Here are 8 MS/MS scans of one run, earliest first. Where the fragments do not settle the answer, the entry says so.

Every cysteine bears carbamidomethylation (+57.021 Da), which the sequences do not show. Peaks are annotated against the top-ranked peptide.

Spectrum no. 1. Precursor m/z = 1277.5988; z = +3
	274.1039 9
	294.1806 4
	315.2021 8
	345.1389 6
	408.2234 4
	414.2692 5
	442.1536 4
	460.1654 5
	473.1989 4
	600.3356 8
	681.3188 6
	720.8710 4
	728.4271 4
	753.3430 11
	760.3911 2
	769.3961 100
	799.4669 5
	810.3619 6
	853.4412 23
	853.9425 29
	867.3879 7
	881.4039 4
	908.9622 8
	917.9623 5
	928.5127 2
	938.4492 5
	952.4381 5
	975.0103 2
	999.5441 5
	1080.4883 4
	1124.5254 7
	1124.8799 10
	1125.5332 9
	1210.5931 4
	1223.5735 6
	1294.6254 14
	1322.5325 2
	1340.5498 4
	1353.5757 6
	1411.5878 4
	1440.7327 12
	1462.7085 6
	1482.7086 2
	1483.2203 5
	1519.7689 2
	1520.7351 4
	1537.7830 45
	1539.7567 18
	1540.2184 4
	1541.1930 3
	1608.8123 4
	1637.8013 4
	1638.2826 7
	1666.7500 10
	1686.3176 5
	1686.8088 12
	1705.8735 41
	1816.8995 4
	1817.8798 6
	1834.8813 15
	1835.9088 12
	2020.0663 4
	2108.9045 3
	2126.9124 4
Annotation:
- y3+ +APK, 315.20
- y4+ +V, 414.27
- y6+ +GE, 600.34
- y7+ +K, 728.43
- y8+ +A, 799.47
- y9+ +E, 928.51
- y10+ +A, 999.54
- y14+, 1440.73
- y14++, 720.87
- y15+ +P, 1537.78
- y15++, 769.40
- y16+ +A, 1608.81
- y17+ +P, 1705.87
- y17++, 853.44
- y18++ +E, 917.96
- y25++, 1210.59
- y31++, 1482.71
- y34++ +PVN, 1637.80
- y35++ +P, 1686.32
- b5+, 460.17
- b8+ +PPV, 753.34
- b9+ +N, 867.39
- b14+, 1340.55
- b15+ +A, 1411.59
- y15-H2O+, 1519.77
- y15-H2O++, 760.39
- y18-H2O+, 1816.90
- y18-NH3+, 1817.88
- y18-H2O++, 908.96
- b5-H2O+, 442.15
- b14-H2O+, 1322.53
- b23-NH3+, 2108.90
- int(GES), 274.10
- int(PPV), 294.18
- int(SQE), 345.14
- int(PPVN), 408.22
- y17++ iso1, 853.94
- y31++ iso1, 1483.22
- y35++ iso1, 1686.81
Match: GEGESPPVNGTDEAAGATGDAIEPAPPSQEAEAKGEVAPK [highly likely]
Elemental formula: C160H252N44O65
Bond coverage: 18 of 39
Protein match: MARCKS-related protein (Marcksl1, P28667)
Residues: 44-83

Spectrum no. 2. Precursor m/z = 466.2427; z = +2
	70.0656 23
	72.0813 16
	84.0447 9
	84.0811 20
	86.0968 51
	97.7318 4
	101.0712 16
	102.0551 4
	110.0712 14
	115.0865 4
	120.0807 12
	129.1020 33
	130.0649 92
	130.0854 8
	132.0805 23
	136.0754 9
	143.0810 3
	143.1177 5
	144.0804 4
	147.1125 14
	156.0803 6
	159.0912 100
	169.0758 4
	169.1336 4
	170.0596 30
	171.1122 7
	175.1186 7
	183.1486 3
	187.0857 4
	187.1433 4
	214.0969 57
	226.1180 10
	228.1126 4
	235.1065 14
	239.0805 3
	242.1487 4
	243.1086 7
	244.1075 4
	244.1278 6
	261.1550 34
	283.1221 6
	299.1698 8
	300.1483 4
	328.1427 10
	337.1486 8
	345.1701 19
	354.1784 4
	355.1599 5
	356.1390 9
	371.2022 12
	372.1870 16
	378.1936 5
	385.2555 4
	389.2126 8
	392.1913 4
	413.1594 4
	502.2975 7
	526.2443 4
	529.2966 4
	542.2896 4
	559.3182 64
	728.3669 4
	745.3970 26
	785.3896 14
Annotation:
- y1+ +K, 147.11
- y2+ +N, 261.16
- y3+ +Q, 389.21
- y4+ +L, 502.30
- y5+ +G, 559.32
- y6+ +W, 745.40
- y1-H2O+, 129.10
- y1-NH3+, 130.09
- y2-NH3+, 244.13
- y3-H2O+, 371.20
- y3-NH3+, 372.19
- y5-NH3+, 542.29
- y6-NH3+, 728.37
- a2+, 345.17
- int(GLQ), 299.17
- immonium Q-NH3, 84.04
- immonium K-NH3, 84.08
- immonium L/I, 86.10
- immonium Q, 101.07
- immonium W, 159.09
Match: WWGLQNK [almost certain]
Elemental formula: C45H62N12O10
Bond coverage: 6 of 6
Protein match: Phosphatidylinositol transfer protein alpha isoform (Pitpna, P53810)
Residues: 203-209

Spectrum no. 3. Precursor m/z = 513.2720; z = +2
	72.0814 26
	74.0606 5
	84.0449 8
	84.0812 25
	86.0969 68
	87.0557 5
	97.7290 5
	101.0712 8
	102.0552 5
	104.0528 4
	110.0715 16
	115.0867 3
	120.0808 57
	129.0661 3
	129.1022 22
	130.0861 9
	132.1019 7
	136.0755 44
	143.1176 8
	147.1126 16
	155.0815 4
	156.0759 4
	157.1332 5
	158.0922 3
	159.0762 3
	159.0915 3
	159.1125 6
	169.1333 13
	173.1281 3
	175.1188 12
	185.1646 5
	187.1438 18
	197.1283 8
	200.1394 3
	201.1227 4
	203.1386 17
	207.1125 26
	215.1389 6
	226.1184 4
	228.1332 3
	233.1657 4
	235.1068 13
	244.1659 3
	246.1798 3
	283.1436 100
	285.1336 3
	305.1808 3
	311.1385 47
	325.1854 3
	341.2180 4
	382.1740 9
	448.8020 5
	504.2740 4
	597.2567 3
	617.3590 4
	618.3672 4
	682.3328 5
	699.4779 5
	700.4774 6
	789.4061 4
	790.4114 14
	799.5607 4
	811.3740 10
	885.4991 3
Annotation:
- y1+ +K, 147.11
- b2+ +QP, 226.12
- b3+ +G, 283.14
- y1-H2O+, 129.10
- y1-NH3+, 130.09
- a1+, 101.07
- parent-H2O++, 504.27
- immonium T, 74.06
- immonium Q-NH3, 84.04
- immonium K-NH3, 84.08
Match: QPGAATAPAGGK [less likely]

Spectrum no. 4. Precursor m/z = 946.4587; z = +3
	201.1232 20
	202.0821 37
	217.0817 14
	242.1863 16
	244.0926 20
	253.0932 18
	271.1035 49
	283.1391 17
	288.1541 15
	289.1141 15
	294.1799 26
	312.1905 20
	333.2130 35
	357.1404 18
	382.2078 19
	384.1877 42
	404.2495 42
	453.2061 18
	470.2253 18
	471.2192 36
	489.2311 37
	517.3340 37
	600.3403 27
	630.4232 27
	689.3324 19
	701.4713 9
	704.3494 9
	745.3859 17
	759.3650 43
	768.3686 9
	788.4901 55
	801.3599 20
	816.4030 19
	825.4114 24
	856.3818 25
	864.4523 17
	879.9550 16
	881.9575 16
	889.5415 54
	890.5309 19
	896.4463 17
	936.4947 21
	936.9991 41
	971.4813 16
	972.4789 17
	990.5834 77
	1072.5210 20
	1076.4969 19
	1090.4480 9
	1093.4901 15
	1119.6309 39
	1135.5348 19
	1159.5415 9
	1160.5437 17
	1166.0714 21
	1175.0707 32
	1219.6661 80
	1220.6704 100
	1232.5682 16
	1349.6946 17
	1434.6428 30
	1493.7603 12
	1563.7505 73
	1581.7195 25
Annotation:
- y3+ +SVK, 333.21
- y4+ +A, 404.25
- y5+ +L, 517.33
- y6+ +I, 630.42
- y8+ +SA, 788.49
- y9+ +T, 889.54
- y10+ +T, 990.58
- y11+ +E, 1119.63
- y12+ +T, 1220.67
- y13+ +E, 1349.69
- y15+ +GS, 1493.76
- y24++, 1175.07
- b2+ +NS, 202.08
- b3+ +S, 289.11
- b5+ +LS, 489.23
- b10+, 971.48
- y24-H2O++, 1166.07
- b3-H2O+, 271.10
- b4-H2O+, 384.19
- b5-H2O+, 471.22
- int(SL), 201.12
- int(SE), 217.08
- int(SSL), 288.15
- int(PGLN), 382.21
- b10+ iso1, 972.48
Match: NSSLSPGLNTSNGDGSETETTSAILASVK [almost certain]
Elemental formula: C115H193N33O50
Bond coverage: 15 of 28
Protein match: Catenin delta-2 (Ctnnd2, O35927)
Residues: 28-56

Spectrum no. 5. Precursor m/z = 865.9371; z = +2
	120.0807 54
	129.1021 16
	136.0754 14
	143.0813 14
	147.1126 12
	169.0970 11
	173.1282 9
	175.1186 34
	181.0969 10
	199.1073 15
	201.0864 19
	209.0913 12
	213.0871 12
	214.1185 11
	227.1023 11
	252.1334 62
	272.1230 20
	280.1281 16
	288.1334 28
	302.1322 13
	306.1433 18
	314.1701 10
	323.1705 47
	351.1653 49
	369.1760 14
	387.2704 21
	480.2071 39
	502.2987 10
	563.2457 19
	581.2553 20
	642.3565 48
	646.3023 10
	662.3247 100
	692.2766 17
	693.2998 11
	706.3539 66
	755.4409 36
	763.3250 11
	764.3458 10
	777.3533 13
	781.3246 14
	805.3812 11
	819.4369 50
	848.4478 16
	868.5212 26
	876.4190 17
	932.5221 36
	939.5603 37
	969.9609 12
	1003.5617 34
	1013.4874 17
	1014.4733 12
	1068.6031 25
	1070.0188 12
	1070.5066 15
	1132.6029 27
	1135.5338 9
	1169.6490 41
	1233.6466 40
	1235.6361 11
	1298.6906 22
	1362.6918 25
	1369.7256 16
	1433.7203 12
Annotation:
- y1+ +R, 175.12
- y3+ +LV, 387.27
- y4+ +D, 502.30
- y6+ +GM(ox), 706.35
- y7+ +L, 819.44
- y8+ +L, 932.52
- y9+ +A, 1003.56
- y10+ +E, 1132.60
- y11+ +T, 1233.65
- y12+ +E, 1362.69
- y13+ +A, 1433.72
- b2+ +EP, 227.10
- b4+ +AA, 369.18
- y6-CH4SO+, 642.36
- y7-CH4SO+, 755.44
- y8-CH4SO+, 868.52
- y9-CH4SO+, 939.56
- y10-CH4SO+, 1068.60
- y11-CH4SO+, 1169.65
- y12-CH4SO+, 1298.69
- y13-CH4SO+, 1369.73
- b2-H2O+, 209.09
- b3-H2O+, 280.13
- b4-H2O+, 351.17
- b5-H2O+, 480.21
- b6-H2O+, 581.26
- a2+, 199.11
- int(AAE), 272.12
- int(AET), 302.13
- int(EAL), 314.17
Match: EPAAETEALLGM(ox)DLVR [almost certain]
Elemental formula: C73H123N19O27S
Bond coverage: 12 of 15
Protein match: Secernin-1 (Scrn1, Q9CZC8)
Residues: 99-114

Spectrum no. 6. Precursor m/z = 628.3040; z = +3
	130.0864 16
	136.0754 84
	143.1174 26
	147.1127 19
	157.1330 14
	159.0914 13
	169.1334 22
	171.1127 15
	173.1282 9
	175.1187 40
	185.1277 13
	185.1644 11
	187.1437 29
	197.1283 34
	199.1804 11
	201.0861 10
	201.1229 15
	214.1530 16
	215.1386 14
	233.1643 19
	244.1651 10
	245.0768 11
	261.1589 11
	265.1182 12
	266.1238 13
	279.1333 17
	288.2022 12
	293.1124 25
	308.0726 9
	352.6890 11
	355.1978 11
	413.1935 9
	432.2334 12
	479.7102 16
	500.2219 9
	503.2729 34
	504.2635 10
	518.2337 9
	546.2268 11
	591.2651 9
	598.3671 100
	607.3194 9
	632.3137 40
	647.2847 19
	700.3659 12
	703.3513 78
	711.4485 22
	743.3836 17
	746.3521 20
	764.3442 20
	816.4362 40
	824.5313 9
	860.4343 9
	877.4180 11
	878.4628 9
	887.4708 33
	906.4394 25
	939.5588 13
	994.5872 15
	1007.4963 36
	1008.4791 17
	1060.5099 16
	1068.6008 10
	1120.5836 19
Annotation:
- y1+ +K, 147.11
- y2+ +P, 244.17
- y6+, 743.38
- y7+ +Y, 906.44
- y8+ +T, 1007.50
- y9+ +L, 1120.58
- y1-NH3+, 130.09
- y3-NH3+, 355.20
- a2+, 197.13
- int(FHQ), 413.19
- int(SFHQ), 500.22
- immonium Y, 136.08
Match: (pyro)-QLYEM(ox)VLTYSFHQPK [highly likely]
Elemental formula: C88H127N19O25S
Bond coverage: 6 of 14
Protein match: Tripeptidyl-peptidase 2 (Tpp2, Q64514)
Residues: 818-832
Probably mixed in: GMEDLIPLVNR [z=2] - y1+ 175.12, b5+ 546.23, y5+ 598.37, y6+ 711.45, y7+ 824.53, y8+ 939.56, y9+ 1068.60

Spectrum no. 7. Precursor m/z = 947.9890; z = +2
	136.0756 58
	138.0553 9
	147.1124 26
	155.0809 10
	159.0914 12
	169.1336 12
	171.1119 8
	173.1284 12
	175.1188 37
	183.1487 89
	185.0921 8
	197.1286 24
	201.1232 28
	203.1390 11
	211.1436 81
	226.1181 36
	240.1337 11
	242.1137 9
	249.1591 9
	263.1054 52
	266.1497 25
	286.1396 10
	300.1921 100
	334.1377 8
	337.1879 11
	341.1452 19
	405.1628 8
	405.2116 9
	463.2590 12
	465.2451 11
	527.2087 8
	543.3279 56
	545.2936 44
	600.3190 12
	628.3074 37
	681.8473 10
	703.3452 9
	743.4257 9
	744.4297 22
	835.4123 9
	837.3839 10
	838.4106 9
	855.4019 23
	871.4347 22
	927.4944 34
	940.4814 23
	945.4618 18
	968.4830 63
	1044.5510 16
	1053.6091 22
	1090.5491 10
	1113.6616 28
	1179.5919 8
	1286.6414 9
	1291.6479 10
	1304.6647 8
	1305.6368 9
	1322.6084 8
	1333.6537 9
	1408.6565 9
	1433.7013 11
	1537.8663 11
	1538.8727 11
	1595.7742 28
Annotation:
- y2+ +LA, 203.14
- y3+ +P, 300.19
- y4+ +Y, 463.26
- y10+, 927.49
- b7+, 855.40
- b8+ +L, 968.48
- b12+, 1304.66
- b15+ +GAY, 1595.77
- b7-H2O+, 837.38
- int(PAA), 240.13
- int(PPA), 266.15
- int(PPAA), 337.19
- int(PPAAGA), 465.25
- immonium Y, 136.08
- immonium W, 159.09
Match: WHTLTSELPPAAGAYPLA [highly likely]
Elemental formula: C89H131N21O25
Bond coverage: 6 of 17
Protein match: Double C2-like domain-containing protein alpha (Doc2a, Q7TNF0)
Residues: 388-405

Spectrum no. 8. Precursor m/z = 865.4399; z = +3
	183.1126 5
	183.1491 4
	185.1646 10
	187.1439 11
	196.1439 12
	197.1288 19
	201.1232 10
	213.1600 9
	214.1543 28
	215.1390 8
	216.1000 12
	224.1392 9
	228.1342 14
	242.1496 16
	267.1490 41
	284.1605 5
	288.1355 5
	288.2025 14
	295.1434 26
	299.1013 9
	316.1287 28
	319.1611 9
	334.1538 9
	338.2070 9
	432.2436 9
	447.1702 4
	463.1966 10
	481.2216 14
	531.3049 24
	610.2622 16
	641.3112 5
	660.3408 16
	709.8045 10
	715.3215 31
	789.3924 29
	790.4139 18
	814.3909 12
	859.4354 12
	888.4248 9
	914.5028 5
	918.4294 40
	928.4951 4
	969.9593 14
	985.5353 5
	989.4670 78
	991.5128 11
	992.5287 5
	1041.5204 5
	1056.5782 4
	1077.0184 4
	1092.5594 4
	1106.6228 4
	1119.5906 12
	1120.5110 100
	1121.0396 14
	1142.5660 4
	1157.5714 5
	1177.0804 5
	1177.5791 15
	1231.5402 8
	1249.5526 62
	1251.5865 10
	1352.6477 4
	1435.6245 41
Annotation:
- y3+ +GDK, 319.16
- y4+ +L, 432.24
- y11+, 1119.59
- y17++, 888.42
- y18++ +Y, 969.96
- y20++ +TL, 1077.02
- y22++ +IS, 1177.08
- b2+ +QI, 242.15
- b2-H2O+, 224.14
- b3-NH3+, 338.21
- a2+, 214.15
- parent-H2O+++, 859.44
Match: QIISTLYAETSHMESLGTSILGDK [highly likely]
Elemental formula: C112H184N28O40S
Bond coverage: 7 of 23
Protein match: Versican core protein (Vcan, Q62059)
Residues: 2249-2272

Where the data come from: The sample was obtained from Mus musculus. Recorded for this sample: material: whole brain; genotype: microglia-specific Grb2 knockout (Cx3cr1-Cre Grb2 fl/fl); health: hydrocephalus. The peptides come from proteins digested with trypsin. Acquired on Q Exactive Plus with HCD.